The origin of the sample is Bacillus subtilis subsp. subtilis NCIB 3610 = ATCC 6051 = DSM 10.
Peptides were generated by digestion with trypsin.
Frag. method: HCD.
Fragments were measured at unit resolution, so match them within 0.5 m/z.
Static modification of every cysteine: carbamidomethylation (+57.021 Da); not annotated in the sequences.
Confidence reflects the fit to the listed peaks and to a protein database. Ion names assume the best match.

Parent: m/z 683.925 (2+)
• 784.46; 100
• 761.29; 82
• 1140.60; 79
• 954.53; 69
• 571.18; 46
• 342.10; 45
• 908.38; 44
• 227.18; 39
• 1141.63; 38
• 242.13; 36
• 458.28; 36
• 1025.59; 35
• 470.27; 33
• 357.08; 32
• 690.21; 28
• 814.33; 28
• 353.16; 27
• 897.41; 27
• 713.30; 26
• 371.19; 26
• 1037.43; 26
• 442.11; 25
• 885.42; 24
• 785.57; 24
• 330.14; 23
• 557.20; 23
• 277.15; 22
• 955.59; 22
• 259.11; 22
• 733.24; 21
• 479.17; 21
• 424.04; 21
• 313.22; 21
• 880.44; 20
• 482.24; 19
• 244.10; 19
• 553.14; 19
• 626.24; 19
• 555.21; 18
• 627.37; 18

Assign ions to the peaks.
| m/z | ion |
|---|---|
| 458.28 | y(4) |
| 557.20 | y(5) +V |
| 784.46 | y(7) +VQ |
| 897.41 | y(8) +I |
| 954.53 | y(9) +G |
| 1025.59 | y(10) +A |
| 1140.60 | y(11) +D |
| 571.18 | y(11)^2 |
| 227.18 | b(2) +LL |
| 342.10 | b(3) +D |
| 470.27 | b(5) +AG |
| 880.44 | y(8)-NH3 |
| 785.57 | y(7)+i |
| 955.59 | y(9)+i |
| 1141.63 | y(11)+i |

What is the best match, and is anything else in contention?
#1 LLDAGIVQVGILR, high, 99%